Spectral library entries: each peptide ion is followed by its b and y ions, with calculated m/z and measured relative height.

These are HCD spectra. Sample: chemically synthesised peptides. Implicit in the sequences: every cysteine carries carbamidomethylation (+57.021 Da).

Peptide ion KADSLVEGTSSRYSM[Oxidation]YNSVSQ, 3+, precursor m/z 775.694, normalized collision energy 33
147.076  75 y1
200.139  3 b2
234.108  100 y2
315.166  12 b3
333.177  2 y3
402.198  5 b4
515.282  9 b5
614.351  10 b6
616.318  5 b12^2
741.365  4 b14^2
743.393  9 b7
800.415  3 b8
814.883  13 b15^2
896.415  5 b16^2
953.436  8 b17^2
996.952  9 b18^2

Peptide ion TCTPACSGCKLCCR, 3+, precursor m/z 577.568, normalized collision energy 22
262.086  31 b2
363.133  13 b3
368.683  1 y5^2
520.725  1 y8^2
600.741  4 y9^2
608.264  1 y4
636.259  2 y10^2
684.786  91 y11^2
735.309  100 y12^2
815.325  3 y13^2

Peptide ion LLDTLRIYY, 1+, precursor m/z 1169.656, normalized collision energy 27
443.250  4 b4
712.435  27 b6
825.519  7 b7
828.461  100 y6
943.488  8 y7
988.583  15 b8

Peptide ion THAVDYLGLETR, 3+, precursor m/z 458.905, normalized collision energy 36
175.119  17 y1
239.114  31 b2
276.167  44 y2
310.151  23 b3
405.209  29 y3
409.219  8 b4
518.293  13 y4
524.246  37 b5
575.315  100 y5
687.310  21 b6
688.399  5 y6
857.415  3 b8

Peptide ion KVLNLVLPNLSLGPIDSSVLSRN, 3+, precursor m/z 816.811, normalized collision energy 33
133.061  35 y1
289.162  7 y2
376.194  32 y3
489.278  35 y4
544.291  39 y10^2
552.861  6 b10^2
568.382  16 b5
572.801  6 y11^2
588.346  21 y5
596.377  6 b11^2
629.344  7 y12^2
667.450  34 b6
675.378  30 y6
762.410  79 y7
780.534  80 b7
834.949  7 y16^2
877.437  100 y8
990.521  28 y9
991.630  35 b9
1087.574  86 y10
1104.714  12 b10
1144.596  94 y11
1191.746  13 b11
1257.680  19 y12
1304.830  10 b12
1344.712  11 y13

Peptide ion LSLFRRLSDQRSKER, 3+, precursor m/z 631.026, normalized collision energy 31
175.119  40 y1
201.123  1 b2
304.162  3 y2
387.243  1 b6^2
402.228  100 y6^2
432.257  1 y3
459.741  2 y7^2
503.257  1 y8^2
519.289  4 y4
544.814  24 b9^2
608.844  1 b10^2
637.850  2 y10^2
686.894  2 b11^2
794.458  5 b13^2
803.448  7 y6
858.979  15 b14^2
1088.621  14 b9

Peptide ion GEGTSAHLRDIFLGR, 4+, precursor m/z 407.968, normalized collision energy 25
173.116  1 y3^2
175.119  1 y1
187.071  15 b2
232.140  5 y2
244.093  1 b3
246.650  1 y4^2
345.224  8 y3
376.221  6 y9^3
399.900  5 y10^3
428.911  18 y11^3
438.756  3 y7^2
462.593  13 y12^3
481.600  100 y13^3
492.293  7 y4
495.298  12 y8^2
512.744  1 b10^2
524.615  1 y14^3
563.828  20 y9^2
599.346  16 y10^2
605.377  2 y5
642.862  50 y11^2
693.386  1 y12^2
720.404  1 y6

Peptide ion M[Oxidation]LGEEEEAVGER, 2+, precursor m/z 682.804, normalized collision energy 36
175.119  21 y1
261.127  32 b2
304.162  2 y2
318.148  11 b3
361.183  27 y3
447.191  3 b4
460.251  15 y4
531.289  30 y5
576.233  1 b5
660.331  27 y6
789.374  33 y7
918.416  36 y8
1047.459  19 y9
1104.480  100 y10
1217.564  10 y11

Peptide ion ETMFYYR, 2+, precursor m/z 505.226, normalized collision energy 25
175.119  10 y1
231.098  12 b2
324.661  11 y4^2
338.182  45 y2
362.138  3 b3
390.181  12 y5^2
440.705  1 y6^2
501.246  100 y3
648.314  99 y4
779.354  54 y5
880.402  4 y6

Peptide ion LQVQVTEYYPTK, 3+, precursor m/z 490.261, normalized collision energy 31
147.113  20 y1
242.150  100 b2
248.160  6 y2
254.642  3 y4^2
341.218  52 b3
345.213  32 y3
469.277  65 b4
508.277  25 y4
568.345  27 b5
669.393  10 b6
671.340  27 y5
798.436  8 b7
800.383  29 y6
901.430  22 y7
1000.499  3 y8

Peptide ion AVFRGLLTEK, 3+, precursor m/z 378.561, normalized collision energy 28
147.113  19 y1
171.113  9 b2
245.647  1 y4^2
276.155  7 y2
377.203  10 y3
408.751  2 y7^2
474.282  6 b4
482.285  100 y8^2
490.287  4 y4
531.304  2 b5
531.819  27 y9^2
644.388  8 b6
660.393  6 y6
757.472  1 b7
963.562  1 y8